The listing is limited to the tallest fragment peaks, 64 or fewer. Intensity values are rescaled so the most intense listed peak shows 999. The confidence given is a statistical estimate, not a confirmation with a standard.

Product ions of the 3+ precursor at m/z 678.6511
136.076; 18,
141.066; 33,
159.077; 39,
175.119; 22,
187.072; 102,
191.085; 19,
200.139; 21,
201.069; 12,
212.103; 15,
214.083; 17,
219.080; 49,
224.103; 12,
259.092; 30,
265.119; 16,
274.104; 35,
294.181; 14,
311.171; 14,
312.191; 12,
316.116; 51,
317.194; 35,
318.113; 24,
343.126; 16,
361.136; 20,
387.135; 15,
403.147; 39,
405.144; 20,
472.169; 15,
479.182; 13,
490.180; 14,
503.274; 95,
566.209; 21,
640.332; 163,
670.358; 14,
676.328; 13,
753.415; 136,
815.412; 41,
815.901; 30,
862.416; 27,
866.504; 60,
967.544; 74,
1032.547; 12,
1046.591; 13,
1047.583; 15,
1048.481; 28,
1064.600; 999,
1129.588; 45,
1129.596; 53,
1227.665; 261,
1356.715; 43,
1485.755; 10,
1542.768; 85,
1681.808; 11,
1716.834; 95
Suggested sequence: ADMSSGEEYPTLLHWAAR, very high
PTMs: none | Theoretical neutral mass: 2032.9313 Da | Precursor error: +0.1 ppm | Intensity explained: 86% | Cleavages seen: 15 of 17 | Precursor neutral mass: 2032.931 Da
Ion assignments: 175.119 y1; 317.194 y3; 503.274 y4; 640.332 y5; 753.415 y6; 866.504 y7; 967.544 y8; 1064.600 y9; 1227.665 y10; 1356.715 y11; 1485.755 y12; 1542.768 y13; 815.412 y14^2; 1716.834 y15; 187.072 b2; 318.113 b3; 405.144 b4; 1046.591 y9-H2O; 1047.583 y9-NH3; 387.135 b4-H2O; 159.077 a2; 191.085 int MS-CO; 201.069 int MS-H2O; 219.080 int MS; 259.092 int EE; 274.104 int SGE; 294.181 int PTL-H2O; 312.191 int PTL; 316.116 int GEE; 361.136 int SSGE; 403.147 int SGEE; 136.076 Y immonium

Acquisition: Species in the dataset: Spodoptera frugiperda and Trichoplusia ni. Sample conditions: strain: High Five; material: cells; extract: tryptic peptides, high pH reversed-phase prefractionated; method: MaxQuant Andromeda peak list, HCD FTMS. Digestion: trypsin. These are deconvoluted peaks, so an ion of higher charge, the precursor included, can appear at its 1+ m/z.